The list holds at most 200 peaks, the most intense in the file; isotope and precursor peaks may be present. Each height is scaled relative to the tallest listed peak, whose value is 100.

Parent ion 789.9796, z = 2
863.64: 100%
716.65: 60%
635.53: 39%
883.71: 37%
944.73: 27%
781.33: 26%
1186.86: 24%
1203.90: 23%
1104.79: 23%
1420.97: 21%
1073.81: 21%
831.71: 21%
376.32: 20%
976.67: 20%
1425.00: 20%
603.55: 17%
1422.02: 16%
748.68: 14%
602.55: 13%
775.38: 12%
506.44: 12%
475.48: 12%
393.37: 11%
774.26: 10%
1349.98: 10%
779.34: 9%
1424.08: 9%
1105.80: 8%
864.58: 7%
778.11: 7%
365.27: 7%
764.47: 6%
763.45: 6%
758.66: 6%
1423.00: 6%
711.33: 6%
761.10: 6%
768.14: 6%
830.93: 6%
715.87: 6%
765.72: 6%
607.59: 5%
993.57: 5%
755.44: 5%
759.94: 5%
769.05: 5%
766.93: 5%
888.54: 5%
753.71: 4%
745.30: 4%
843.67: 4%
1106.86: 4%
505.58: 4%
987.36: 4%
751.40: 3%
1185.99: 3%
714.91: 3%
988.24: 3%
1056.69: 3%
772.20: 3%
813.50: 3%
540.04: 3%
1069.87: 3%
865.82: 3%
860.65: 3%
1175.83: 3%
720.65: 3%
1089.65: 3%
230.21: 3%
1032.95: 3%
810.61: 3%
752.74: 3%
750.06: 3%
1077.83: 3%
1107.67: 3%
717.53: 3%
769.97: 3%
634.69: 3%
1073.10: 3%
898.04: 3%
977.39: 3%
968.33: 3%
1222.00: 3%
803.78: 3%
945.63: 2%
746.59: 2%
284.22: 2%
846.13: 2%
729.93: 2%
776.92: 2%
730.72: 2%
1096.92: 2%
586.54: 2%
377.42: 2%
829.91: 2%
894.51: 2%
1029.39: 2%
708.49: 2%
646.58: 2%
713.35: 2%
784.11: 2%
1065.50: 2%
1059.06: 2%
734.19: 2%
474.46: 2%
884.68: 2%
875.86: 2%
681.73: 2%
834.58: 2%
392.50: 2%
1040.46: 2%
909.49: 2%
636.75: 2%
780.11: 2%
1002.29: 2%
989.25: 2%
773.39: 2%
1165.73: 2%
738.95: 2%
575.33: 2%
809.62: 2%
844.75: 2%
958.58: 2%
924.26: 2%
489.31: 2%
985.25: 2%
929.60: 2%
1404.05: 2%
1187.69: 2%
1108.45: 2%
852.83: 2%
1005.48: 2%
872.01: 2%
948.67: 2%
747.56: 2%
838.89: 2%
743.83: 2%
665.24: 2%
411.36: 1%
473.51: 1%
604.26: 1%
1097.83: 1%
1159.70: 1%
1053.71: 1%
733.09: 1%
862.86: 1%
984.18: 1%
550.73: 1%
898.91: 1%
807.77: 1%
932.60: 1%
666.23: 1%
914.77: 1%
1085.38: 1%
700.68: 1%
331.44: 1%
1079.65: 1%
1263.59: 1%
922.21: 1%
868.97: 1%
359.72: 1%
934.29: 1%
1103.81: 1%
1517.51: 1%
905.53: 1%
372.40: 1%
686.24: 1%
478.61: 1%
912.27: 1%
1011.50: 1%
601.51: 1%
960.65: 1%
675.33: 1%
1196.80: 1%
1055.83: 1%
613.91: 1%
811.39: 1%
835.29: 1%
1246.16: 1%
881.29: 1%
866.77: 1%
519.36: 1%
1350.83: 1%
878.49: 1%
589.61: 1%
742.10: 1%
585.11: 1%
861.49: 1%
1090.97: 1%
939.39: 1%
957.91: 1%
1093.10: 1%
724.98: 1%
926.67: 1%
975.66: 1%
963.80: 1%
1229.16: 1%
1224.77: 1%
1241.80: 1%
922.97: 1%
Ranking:
1. [TMT6plex]-YLELDIQVK[TMT6plex] 0.99
Elemental formula: C68[13C]8H125N13[15N]2O20
Error: +0.8 ppm
Matched intensity: 48%
Backbone bonds with an ion: 8 of 8
Organism: Mus musculus
Peak identities:
y1 376.32
y1+i 377.42
b1 393.37
y2 475.48
b2 506.44
y3-17 586.54
y3 603.55
a3 607.59
b3 635.53
y4 716.65
y4+i 717.53
b4 748.68
p-18^2 781.33
y5 831.71
b5 863.64
b5+i 864.58
y6 944.73
y6+i 945.63
b6 976.67
y7 1073.81
b7 1104.79
b7+i 1105.80
a8 1175.83
y8 1186.86
y8+i 1187.69
b8 1203.90

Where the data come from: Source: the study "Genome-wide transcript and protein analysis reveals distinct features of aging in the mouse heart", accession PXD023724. Sample organism: Mus musculus. For digestion, trypsin was used. Instrument and fragmentation method: Orbitrap Fusion, CID. Fragments were measured at unit resolution, so match them within 0.5 m/z.